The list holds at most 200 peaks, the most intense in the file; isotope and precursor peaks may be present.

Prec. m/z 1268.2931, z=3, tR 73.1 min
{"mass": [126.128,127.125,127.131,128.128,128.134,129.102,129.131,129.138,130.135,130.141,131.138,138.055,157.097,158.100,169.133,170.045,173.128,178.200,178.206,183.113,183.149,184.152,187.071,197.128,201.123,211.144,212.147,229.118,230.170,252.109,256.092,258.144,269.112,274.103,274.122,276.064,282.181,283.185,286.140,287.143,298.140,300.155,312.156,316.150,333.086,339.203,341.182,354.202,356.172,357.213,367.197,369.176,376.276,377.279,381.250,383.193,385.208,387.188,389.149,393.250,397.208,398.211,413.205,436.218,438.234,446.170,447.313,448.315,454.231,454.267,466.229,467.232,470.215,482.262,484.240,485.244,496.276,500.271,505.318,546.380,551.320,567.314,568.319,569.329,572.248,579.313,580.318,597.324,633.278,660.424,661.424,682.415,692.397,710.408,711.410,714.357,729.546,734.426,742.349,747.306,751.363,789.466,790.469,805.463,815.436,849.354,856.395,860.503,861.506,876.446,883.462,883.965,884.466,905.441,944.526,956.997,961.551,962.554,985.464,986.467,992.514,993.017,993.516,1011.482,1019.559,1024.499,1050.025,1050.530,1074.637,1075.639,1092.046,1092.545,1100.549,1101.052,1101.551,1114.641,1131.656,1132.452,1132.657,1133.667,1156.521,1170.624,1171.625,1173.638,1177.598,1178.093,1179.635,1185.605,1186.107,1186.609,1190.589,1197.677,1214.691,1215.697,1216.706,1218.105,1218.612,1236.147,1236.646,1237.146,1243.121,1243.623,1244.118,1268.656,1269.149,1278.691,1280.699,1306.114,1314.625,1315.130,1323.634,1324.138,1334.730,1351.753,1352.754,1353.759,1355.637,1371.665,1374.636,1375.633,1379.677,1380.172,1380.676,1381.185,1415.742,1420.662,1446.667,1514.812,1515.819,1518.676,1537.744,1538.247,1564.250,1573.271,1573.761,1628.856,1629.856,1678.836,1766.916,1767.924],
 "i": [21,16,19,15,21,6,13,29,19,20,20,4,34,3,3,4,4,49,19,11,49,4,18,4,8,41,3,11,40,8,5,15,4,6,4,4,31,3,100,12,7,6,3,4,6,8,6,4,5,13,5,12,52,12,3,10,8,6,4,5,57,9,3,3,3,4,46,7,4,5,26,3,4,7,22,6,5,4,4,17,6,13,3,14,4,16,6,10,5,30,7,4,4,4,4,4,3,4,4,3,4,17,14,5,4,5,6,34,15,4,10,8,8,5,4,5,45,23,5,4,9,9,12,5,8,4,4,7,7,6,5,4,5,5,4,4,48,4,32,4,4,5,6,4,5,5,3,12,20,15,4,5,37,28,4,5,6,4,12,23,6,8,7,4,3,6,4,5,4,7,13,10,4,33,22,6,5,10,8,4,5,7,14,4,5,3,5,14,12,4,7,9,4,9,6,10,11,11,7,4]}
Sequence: VGEVPLADSILC[Carbamidomethyl]DGLTDAFHNYHM[Oxidation]GITAENVAK[TMT6plex] [0.99]
Modifications: carbamidomethylation on C12, oxidation on M24 and a TMT 6/10/11-plex tag on K33; Precursor error: +0.8 ppm; Bond coverage: 15 of 32; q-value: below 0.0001; Protein's organism: Mus musculus; Precursor neutral mass: 3801.857 Da; Order taken from the database: V1-G2, L6-Y22
Fragment annotation: reporter = 126.128, reporter = 127.125, reporter = 127.131, reporter = 128.128, reporter = 128.134, reporter = 129.131, reporter = 129.138, reporter = 130.135, reporter = 130.141, reporter = 131.138, b2 = 157.097, b2 isotope = 158.100, intact tag = 230.170, int. ADS-H2O = 256.092, a3 = 258.144, int. ADS = 274.103, int. PLA = 282.181, int. PLA isotope = 283.185, b3 = 286.140, b3 isotope = 287.143, int. DSI-H2O = 298.140, int. LAD = 300.155, int. DSI = 316.150, int. C[Carbamidomethyl]DG = 333.086, int. AFH = 356.172, a4 = 357.213, b4-H2O = 367.197, y1 = 376.276, y1 isotope = 377.279, int. VPLA = 381.250, int. GEVP = 383.193, b4 = 385.208, int. LADS = 387.188, int. LC[Carbamidomethyl]D = 389.149, int. PLAD = 397.208, int. PLAD isotope = 398.211, int. LC[Carbamidomethyl]DG = 446.170, y2 = 447.313, y2 isotope = 448.315, a5 = 454.267, int. AFHN = 470.215, b5 = 482.262, int. PLADS = 484.240, int. PLADS isotope = 485.244, y3 = 546.380, int. PLADSI = 597.324, y4 = 660.424, y4 isotope = 661.424, y5 = 789.466, y5 isotope = 790.469, y6 = 860.503, y6 isotope = 861.506, y7-NH3 = 944.526, y7 = 961.551, y7 isotope = 962.554, y8 = 1074.637, y8 isotope = 1075.639, y9 = 1131.656, y9 isotope = 1132.657, y9 2nd isotope = 1133.667, y10-CH4SO = 1214.691, y10-CH4SO isotope = 1215.697, y10-CH4SO 2nd isotope = 1216.706, y10 = 1278.691, y11-CH4SO = 1351.753, y11-CH4SO isotope = 1352.754, y11-CH4SO 2nd isotope = 1353.759, y11 = 1415.742, y12-CH4SO = 1514.812, y12-CH4SO isotope = 1515.819, y13-CH4SO = 1628.856, y13-CH4SO isotope = 1629.856

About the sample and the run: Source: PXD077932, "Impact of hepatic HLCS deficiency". The analysed material came from Mus musculus. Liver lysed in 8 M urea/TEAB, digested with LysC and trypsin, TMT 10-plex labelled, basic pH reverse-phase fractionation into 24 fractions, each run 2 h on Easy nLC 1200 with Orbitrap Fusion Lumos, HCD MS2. Sample conditions: run type: fraction series; material: liver; genotype: Hlcs floxed; time: 24 h fasted; tmt mix: eGFP-injected control and iCre-injected Hlcs liver knockout; fraction: 13. Enzyme used for proteolysis: trypsin. The peptide ions were fragmented by HCD; the mass spectrometer was Orbitrap Fusion Lumos.